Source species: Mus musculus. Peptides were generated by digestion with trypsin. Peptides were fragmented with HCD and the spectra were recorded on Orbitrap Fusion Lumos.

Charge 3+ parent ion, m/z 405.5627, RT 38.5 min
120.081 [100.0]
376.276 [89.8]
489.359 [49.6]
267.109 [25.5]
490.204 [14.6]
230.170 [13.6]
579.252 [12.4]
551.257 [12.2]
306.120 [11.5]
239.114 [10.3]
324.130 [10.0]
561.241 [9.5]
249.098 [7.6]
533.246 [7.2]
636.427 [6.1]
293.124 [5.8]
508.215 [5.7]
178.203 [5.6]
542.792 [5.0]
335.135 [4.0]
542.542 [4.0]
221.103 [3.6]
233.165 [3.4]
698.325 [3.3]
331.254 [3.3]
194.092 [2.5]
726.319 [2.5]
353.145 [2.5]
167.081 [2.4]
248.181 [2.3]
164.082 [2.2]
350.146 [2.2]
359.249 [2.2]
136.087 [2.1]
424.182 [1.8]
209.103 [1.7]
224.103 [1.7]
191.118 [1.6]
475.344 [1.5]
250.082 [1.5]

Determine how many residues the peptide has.
Length: 9 residues.

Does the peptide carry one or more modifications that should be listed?
Yes, report a TMT 6/10/11-plex tag on K9.

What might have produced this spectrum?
{"HEGPSAFLK[+229.1629]": 0.99}

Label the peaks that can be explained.
120.081 imm. F, 230.170 cleaved tag, 239.114 a2, 249.098 b2-H2O, 267.109 b2, 306.120 b3-H2O, 324.130 b3, 359.249 y1-NH3, 376.276 y1, 489.359 y2, 490.204 b5-H2O, 508.215 b5, 551.257 a6, 561.241 b6-H2O, 579.252 b6, 636.427 y3, 698.325 a7, 726.319 b7

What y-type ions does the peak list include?
y1, y2 and y3.

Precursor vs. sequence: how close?
With a calculated m/z of 405.5625, the error comes to +0.4 ppm.